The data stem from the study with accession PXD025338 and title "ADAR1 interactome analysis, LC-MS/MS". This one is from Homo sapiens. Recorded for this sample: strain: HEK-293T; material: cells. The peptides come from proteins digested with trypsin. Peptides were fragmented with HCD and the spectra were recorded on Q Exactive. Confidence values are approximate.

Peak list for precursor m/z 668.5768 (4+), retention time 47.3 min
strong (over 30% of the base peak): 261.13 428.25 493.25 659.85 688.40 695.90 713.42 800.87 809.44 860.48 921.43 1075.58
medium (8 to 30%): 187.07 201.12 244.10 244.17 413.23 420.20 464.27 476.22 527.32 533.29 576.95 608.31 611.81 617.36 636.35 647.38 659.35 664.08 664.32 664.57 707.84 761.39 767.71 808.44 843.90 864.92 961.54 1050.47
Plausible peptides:
1. C[Pyro-carbamidomethyl]VKGDSLSLKGETVNDC[Carbamidomethyl]HAEIISR (confidence 35%)
2. other (confidence 65%)
Neutral mass: 2670.278 Da
Ion assignments:
  617.36 y5
  688.40 y6
  413.23 y7++
  493.25 y8++
  707.84 y12++
  800.87 y14++
  864.92 y15++
  576.95 y15+++
  767.71 y21+++
  843.90 b16++
  664.08 parent-H2O++++
  664.32 parent-NH3++++
  428.25 int(LKGE)
  664.57 parent-NH3++++ M+1